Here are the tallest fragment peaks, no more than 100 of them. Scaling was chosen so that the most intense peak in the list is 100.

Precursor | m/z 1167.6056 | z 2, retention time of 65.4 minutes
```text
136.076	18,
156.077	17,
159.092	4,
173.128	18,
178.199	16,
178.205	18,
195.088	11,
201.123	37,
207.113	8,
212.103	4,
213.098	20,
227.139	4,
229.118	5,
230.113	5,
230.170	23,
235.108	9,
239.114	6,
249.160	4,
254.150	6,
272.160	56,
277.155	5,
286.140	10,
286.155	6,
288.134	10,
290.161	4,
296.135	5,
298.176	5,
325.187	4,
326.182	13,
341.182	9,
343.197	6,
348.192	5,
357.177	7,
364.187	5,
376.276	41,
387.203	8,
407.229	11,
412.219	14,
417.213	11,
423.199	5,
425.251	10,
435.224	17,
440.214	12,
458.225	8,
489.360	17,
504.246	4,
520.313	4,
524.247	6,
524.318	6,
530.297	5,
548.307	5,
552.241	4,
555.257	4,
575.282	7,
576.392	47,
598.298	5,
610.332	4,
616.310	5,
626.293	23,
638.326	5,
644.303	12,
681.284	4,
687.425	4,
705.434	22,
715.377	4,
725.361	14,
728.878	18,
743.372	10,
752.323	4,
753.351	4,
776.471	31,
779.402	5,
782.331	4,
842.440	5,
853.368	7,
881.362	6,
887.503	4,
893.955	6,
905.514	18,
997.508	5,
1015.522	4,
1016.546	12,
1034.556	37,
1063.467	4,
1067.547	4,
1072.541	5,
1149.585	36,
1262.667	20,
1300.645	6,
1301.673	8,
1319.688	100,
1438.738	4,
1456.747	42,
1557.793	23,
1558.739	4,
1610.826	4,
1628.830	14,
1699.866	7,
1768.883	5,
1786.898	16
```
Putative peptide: SLAYLSAATHGLDEEAESLK(tmt)
Reliability: almost certain
Mods: a TMT 6/10/11-plex tag on K20 | Molecular formula: C99[13C]4H165N24[15N]O36 | Calculated mass: 2333.1954 Da | Bond coverage: 18 of 19 | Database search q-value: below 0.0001 | Taxon: Mus musculus | Stretches of unproven order: S1-L2
Interpreted peaks: imm(Y) 136.08, a2 173.13, internal HG 195.09, b2 201.12, internal AY-CO 207.11, internal SAA-H2O 212.10, internal LD 229.12, internal SAA 230.11, intact tag 230.17, internal AY 235.11, internal TH 239.11, internal YL-CO 249.16, b3-H2O 254.15, b3 272.16, internal YL 277.16, internal GLD 286.14, internal THG 296.14, internal LSAA 343.20, internal LAY 348.19, internal YLS 364.19, y1 376.28, a4 407.23, b4-H2O 417.21, internal HGLD 423.20, b4 435.22, y2 489.36, a5 520.31, b5-H2O 530.30, b5 548.31, y3 576.39, y4-H2O 687.43, y4 705.43, y11²⁺ 728.88, y5 776.47, y12²⁺ 779.40, y6-H2O 887.50, y15²⁺ 893.96, y6 905.51, b10-H2O 997.51, b10 1015.52, y7-H2O 1016.55, y7 1034.56, y18²⁺ 1067.55, b11 1072.54, y8 1149.59, y9 1262.67, b13 1300.65, y10-H2O 1301.67, y10 1319.69, y11-H2O 1438.74, y11 1456.75, y12 1557.79, b15 1558.74, y13-H2O 1610.83, y13 1628.83, y14 1699.87, y15-H2O 1768.88, y15 1786.90

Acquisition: Sample source (organism): Mus musculus. Conditions of this sample: run type: fraction series; material: liver; genotype: Hlcs floxed; time: 24 h fasted; tmt mix: eGFP-injected control and iCre-injected Hlcs liver knockout; fraction: 17. Protease for the digest: trypsin. Mass spectrometer Orbitrap Fusion Lumos, fragmentation HCD.